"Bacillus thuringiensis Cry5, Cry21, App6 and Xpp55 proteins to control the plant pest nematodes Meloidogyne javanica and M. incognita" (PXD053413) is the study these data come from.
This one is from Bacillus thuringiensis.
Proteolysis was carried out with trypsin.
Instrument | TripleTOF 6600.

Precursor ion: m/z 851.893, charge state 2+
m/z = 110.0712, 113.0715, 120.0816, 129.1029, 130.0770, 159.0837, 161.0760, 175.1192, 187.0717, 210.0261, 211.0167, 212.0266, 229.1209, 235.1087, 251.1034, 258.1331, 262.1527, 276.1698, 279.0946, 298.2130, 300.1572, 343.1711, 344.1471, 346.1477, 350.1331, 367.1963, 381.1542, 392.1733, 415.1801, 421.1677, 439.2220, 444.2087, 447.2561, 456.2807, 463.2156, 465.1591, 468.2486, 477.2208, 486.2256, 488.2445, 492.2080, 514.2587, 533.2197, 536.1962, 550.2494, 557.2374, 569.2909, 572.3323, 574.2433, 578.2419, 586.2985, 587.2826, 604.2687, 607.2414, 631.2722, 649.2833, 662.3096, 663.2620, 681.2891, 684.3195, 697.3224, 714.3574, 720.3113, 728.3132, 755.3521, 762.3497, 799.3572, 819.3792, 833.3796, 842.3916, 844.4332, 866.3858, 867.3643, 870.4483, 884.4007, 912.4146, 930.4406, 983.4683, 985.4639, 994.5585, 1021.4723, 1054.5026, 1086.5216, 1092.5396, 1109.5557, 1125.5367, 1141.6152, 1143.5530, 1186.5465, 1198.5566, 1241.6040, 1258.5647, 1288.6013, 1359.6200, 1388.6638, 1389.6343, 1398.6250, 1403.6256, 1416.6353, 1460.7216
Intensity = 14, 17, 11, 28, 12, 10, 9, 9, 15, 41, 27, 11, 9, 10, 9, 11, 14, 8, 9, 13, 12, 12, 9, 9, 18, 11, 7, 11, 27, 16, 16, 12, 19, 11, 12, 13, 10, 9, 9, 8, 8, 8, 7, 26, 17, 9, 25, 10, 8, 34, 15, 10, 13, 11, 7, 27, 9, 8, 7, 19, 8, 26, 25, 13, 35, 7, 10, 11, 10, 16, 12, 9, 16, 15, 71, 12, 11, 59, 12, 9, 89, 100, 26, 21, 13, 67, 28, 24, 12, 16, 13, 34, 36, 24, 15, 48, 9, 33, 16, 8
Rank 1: ADIDYAAVEADTTYGK (confidence 99%)
Chemical formula: C74H111N17O29
Share of listed intensity explained: 41%
Bond coverage: 12 of 15
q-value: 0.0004
Protein: Small ribosomal subunit protein uS3 (rpsC, Q6HPQ2)
Position in protein: 179-194
Protein's organism: Bacillus thuringiensis
Neutral mass: 1701.771 Da
Interpreted peaks: 1054.50 = y10, 884.40 = y8, 1125.54 = y11, 983.47 = y9, 1288.60 = y12, 755.35 = y7, 578.24 = b5, 1403.63 = y13, 129.10 = y1-H2O, 415.18 = b4, 649.28 = b6, 569.29 = y5, 720.31 = b7, 684.32 = y6, 350.13 = DYA internal, 550.25 = a5, 867.36 = y8-NH3, 421.17 = DYAA internal, 187.07 = b2, 300.16 = b3, 463.22 = IDYA internal, 367.20 = y3, 819.38 = b8, 468.25 = y4, 344.15 = DID internal, 866.39 = y8-H2O, 631.27 = b6-H2O